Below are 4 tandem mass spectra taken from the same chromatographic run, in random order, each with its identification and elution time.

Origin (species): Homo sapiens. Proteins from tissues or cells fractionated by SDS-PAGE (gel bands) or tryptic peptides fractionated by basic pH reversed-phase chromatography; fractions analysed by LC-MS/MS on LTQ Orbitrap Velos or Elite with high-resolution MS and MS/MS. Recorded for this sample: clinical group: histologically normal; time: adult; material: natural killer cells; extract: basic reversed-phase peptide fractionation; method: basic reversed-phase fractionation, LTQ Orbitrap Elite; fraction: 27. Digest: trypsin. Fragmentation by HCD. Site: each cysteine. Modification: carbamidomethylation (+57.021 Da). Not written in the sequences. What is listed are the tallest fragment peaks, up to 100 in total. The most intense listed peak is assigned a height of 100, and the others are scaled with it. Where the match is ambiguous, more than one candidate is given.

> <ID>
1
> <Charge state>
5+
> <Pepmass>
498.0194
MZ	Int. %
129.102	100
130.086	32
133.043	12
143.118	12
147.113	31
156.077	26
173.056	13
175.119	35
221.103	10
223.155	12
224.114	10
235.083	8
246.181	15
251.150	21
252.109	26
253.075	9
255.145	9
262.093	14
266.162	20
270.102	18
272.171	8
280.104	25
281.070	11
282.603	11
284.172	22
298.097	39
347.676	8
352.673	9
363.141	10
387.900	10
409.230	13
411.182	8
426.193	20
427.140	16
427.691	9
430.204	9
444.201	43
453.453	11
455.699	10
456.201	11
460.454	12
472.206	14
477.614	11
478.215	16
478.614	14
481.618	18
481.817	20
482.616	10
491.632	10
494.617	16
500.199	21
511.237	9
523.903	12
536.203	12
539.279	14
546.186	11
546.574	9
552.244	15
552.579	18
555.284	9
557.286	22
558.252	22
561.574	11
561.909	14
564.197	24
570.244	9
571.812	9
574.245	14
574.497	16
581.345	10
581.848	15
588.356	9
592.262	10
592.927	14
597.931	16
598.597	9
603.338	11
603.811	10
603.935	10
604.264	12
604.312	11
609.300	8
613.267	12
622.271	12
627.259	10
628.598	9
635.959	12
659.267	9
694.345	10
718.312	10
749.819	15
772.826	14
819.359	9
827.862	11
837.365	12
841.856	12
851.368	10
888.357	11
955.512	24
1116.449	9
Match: [Carbamyl]-N[Deamidated]HMHLHTGDRPYECHLCHK
Confidence in the match: 0.99
Ions assigned:
| m/z | ion |
|---|---|
| 129.102 | y1-H2O |
| 130.086 | y1-NH3 |
| 133.043 | immonium C(cam) |
| 147.113 | y1 |
| 266.162 | y2-H2O |
| 282.603 | b4++ |
| 284.172 | y2 |
| 347.676 | y5++ |
| 411.182 | int CHL |
| 426.193 | y3-H2O |
| 427.140 | b3 |
| 427.691 | y6++ |
| 430.204 | int TGDR |
| 444.201 | y3 |
| 494.617 | parent-NH3^5 |
| 536.203 | a4 |
| 539.279 | y4-H2O |
| 546.186 | b4-H2O |
| 557.286 | y4 |
| 558.252 | y13+++ |
| 564.197 | b4 |
| 603.935 | y14+++ |
| 613.267 | b10-H2O++ |
| 622.271 | b10++ |
| 659.267 | b5-H2O |
| 694.345 | y5 |
| 827.862 | y13-H2O++ |
| 888.357 | b14-NH3++ |
RT: 14.3 min

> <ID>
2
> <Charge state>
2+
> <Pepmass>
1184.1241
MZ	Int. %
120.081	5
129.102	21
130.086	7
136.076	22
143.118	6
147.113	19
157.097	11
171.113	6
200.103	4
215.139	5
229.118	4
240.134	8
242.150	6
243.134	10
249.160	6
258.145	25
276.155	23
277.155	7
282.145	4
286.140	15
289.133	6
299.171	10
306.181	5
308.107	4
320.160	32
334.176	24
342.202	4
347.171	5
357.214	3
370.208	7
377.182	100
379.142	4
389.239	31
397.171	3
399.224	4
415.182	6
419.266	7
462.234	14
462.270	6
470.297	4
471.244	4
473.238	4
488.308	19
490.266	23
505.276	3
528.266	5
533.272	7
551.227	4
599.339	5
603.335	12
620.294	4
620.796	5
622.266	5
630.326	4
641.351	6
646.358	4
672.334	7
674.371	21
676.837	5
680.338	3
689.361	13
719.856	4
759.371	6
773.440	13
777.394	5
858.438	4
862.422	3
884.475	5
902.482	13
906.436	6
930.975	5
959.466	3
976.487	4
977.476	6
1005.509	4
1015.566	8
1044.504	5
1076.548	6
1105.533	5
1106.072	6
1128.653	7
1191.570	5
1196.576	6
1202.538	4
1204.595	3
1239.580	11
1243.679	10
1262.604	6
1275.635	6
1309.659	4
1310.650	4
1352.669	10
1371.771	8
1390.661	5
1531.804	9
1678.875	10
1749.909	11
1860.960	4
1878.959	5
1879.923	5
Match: [Carbamyl]-LYGIQAFCKDLLEVADVLEK
Confidence in the match: 0.99
Ions assigned:
| m/z | ion |
|---|---|
| 120.081 | immonium F |
| 129.102 | a1 |
| 130.086 | y1-NH3 |
| 136.076 | immonium Y |
| 143.118 | int GI-CO |
| 147.113 | y1 |
| 157.097 | b1 |
| 171.113 | int GI |
| 200.103 | int QA |
| 215.139 | int LE-CO |
| 229.118 | int DL |
| 242.150 | int IQ |
| 243.134 | int LE |
| 258.145 | y2-H2O |
| 276.155 | y2 |
| 286.140 | int VAD |
| 289.133 | int CK |
| 299.171 | int GIQ |
| 308.107 | int FC |
| 320.160 | b2 |
| 334.176 | int YGI |
| 342.202 | int DLL |
| 347.171 | int QAF |
| 357.214 | int KDL |
| 370.208 | int GIQA |
| 377.182 | b3 |
| 379.142 | int AFC |
| 389.239 | y3 |
| 399.224 | int ADVL |
| 415.182 | int EVAD |
| 462.234 | int YGIQ |
| 462.270 | a4 |
| 470.297 | y4-H2O |
| 471.244 | int DLLE |
| 488.308 | y4 |
| 490.266 | b4 |
| 551.227 | int FCKD |
| 603.335 | y5 |
| 620.294 | b10++ |
| 620.796 | b10++ isotope |
| 672.334 | b6-NH3 |
| 674.371 | y6 |
| 676.837 | b11++ |
| 689.361 | b6 |
| 773.440 | y7 |
| 884.475 | y8-H2O |
| 902.482 | y8 |
| 930.975 | y16-NH3++ |
| 1015.566 | y9 |
| 1106.072 | y19++ |
| 1128.653 | y10 |
| 1239.580 | b10 |
| 1243.679 | y11 |
| 1352.669 | b11 |
| 1371.771 | y12 |
| 1531.804 | y13 |
| 1678.875 | y14 |
| 1749.909 | y15 |
| 1879.923 | b16 |
RT: 78.9 min

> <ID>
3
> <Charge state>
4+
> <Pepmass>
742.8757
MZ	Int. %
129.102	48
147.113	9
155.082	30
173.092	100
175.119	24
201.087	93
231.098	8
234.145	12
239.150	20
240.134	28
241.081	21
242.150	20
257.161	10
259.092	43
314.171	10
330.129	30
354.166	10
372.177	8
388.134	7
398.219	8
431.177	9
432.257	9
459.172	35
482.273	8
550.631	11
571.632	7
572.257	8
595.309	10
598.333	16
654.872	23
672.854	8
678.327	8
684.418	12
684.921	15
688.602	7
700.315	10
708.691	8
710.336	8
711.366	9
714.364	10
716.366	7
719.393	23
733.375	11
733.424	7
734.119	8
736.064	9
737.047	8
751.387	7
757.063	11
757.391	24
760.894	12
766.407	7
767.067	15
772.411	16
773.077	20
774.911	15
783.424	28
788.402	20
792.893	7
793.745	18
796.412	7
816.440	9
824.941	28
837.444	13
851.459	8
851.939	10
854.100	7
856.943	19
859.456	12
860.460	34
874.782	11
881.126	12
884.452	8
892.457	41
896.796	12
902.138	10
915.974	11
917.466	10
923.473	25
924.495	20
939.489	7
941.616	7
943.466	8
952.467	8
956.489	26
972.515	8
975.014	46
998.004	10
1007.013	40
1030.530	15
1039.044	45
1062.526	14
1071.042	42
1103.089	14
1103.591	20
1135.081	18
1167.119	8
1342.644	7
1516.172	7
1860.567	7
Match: AEEEIQKQTQAM[Oxidation]QELHRVELEREK
Confidence in the match: 0.99
Ions assigned:
| m/z | ion |
|---|---|
| 129.102 | y1-H2O |
| 147.113 | y1 |
| 173.092 | a2 |
| 201.087 | b2 |
| 231.098 | int EE-CO |
| 241.081 | int EE-H2O |
| 242.150 | int IQ |
| 257.161 | int QK |
| 259.092 | int EE |
| 330.129 | b3 |
| 354.166 | int EEI-H2O |
| 372.177 | int EEI |
| 388.134 | int EEE |
| 431.177 | a4 |
| 432.257 | y3 |
| 459.172 | b4 |
| 571.632 | y13+++ |
| 572.257 | b5 |
| 595.309 | y14+++ |
| 598.333 | y9++ |
| 654.872 | y10++ |
| 700.315 | b6 |
| 714.364 | y17+++ |
| 719.393 | y11++ |
| 757.063 | y18+++ |
| 757.391 | y18+++ isotope |
| 774.911 | y12-NH3++ |
| 783.424 | y12++ |
| 824.941 | y13-CH4SO++ |
| 837.444 | y20+++ |
| 856.943 | y13++ |
| 860.460 | y14-CH4SO++ |
| 892.457 | y14++ |
| 923.473 | y22+++ |
| 924.495 | y15-CH4SO++ |
| 956.489 | y15++ |
| 975.014 | y16-CH4SO++ |
| 998.004 | y16-H2O++ |
| 1007.013 | y16++ |
| 1039.044 | y17-CH4SO++ |
| 1062.526 | y17-NH3++ |
| 1071.042 | y17++ |
| 1103.089 | y18-CH4SO++ |
| 1103.591 | y18-CH4SO++ isotope |
| 1135.081 | y18++ |
RT: 26.6 min

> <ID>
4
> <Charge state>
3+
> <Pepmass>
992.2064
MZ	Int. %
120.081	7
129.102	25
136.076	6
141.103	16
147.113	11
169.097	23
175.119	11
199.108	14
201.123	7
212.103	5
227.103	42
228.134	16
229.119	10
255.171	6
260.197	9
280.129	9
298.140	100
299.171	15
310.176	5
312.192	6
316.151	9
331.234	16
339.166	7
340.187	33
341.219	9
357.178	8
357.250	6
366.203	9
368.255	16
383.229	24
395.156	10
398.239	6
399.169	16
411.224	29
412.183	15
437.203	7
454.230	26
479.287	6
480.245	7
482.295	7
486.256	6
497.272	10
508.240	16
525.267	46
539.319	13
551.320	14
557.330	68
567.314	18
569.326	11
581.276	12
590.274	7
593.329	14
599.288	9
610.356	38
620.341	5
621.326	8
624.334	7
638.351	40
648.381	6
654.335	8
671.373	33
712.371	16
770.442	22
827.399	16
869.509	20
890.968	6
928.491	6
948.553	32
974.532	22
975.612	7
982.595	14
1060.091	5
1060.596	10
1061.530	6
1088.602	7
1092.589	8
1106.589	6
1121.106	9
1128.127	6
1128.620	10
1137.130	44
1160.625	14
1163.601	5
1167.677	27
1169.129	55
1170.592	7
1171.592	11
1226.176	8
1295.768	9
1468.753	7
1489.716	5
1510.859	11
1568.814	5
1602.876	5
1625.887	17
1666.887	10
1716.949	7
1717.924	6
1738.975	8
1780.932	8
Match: APEINLPGPM[Oxidation]SLIDNTKGQLVVNPEALK
Confidence in the match: 0.99
Ions assigned:
| m/z | ion |
|---|---|
| 129.102 | y1-H2O |
| 141.103 | a2 |
| 147.113 | y1 |
| 169.097 | b2 |
| 199.108 | int PE-CO |
| 201.123 | int SL |
| 212.103 | int NP |
| 227.103 | int PE |
| 228.134 | int IN |
| 229.119 | int ID |
| 260.197 | y2 |
| 280.129 | b3-H2O |
| 298.140 | b3 |
| 299.171 | int GQL |
| 331.234 | y3 |
| 339.166 | int EIN-H2O |
| 340.187 | int PEI |
| 341.219 | int INL |
| 357.178 | int EIN |
| 383.229 | a4 |
| 398.239 | int GQLV |
| 399.169 | int PGPM[Oxidation] |
| 411.224 | b4 |
| 412.183 | int NPEA |
| 454.230 | int PEIN |
| 497.272 | a5 |
| 508.240 | b5-NH3 |
| 525.267 | b5 |
| 539.319 | y5-H2O |
| 557.330 | y5 |
| 567.314 | int PEINL |
| 599.288 | int PGPM[Oxidation]SL |
| 610.356 | a6 |
| 620.341 | b6-H2O |
| 621.326 | b6-NH3 |
| 638.351 | b6 |
| 671.373 | y6 |
| 770.442 | y7 |
| 869.509 | y8 |
| 982.595 | y9 |
| 1137.130 | y22-CH4SO++ |
| 1160.625 | y22-NH3++ |
| 1167.677 | y11 |
| 1169.129 | y22++ |
| 1295.768 | y12 |
| 1510.859 | y14 |
| 1625.887 | y15 |
| 1738.975 | y16 |
RT: 69.8 min